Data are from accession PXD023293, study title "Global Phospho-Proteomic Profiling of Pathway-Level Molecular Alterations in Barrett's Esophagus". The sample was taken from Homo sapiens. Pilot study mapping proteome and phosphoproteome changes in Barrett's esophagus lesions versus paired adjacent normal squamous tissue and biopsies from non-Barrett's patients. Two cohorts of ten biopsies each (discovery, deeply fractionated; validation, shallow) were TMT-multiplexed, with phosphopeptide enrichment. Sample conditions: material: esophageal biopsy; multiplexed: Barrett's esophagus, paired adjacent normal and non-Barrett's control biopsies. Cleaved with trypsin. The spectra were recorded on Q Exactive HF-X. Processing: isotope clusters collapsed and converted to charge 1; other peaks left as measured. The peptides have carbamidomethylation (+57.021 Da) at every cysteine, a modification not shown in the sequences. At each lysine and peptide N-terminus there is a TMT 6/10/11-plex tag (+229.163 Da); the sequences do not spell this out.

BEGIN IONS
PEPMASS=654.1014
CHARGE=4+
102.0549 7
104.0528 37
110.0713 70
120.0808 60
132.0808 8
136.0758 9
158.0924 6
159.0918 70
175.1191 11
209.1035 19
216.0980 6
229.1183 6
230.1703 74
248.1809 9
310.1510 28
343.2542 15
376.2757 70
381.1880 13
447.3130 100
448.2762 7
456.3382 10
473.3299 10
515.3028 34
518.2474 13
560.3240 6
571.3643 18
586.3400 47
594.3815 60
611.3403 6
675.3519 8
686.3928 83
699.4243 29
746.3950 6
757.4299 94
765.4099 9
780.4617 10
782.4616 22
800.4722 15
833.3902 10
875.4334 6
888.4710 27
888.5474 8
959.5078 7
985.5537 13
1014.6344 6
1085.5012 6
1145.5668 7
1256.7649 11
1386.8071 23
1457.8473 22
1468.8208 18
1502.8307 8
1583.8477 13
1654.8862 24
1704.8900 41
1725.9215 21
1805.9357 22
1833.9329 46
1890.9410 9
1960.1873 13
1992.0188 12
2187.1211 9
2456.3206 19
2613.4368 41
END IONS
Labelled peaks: 376.28: y1 +K | 447.31: y2 +A | 594.38: y3 +F | 780.46: y4 +W | 1468.82: y8 | 1583.85: y9 +D | 1654.89: y10 +A | 1725.92: y11 +A | 343.25: b1 +L | 456.34: b2 +L | 571.36: b3 +D | 686.39: b4 +D | 757.43: b5 +A | 888.47: b6 +M | 959.51: b7 +A | 1145.57: b9 +AD | 1502.83: b10 +K | 1704.89: b12 +SD | 1833.93: b13 +E | 1805.94: a13 | 229.12: int(LD) | 560.32: int(DKS) | 675.35: int(DKSD) | 102.05: imm E | 104.05: imm M | 120.08: imm F | 159.09: imm W | 230.17: whole tag
Leading candidate: LLDDAMAADKSDEWFAK
Assignment confidence: very strong, 99%
Bonds covered: 15 of 16
Source protein: Glyoxalase domain-containing protein 4 (GLOD4, Q9HC38)
Organism: Homo sapiens
Observed mass: 2612.376 Da
Order not fixed by the main ion series: S11-D12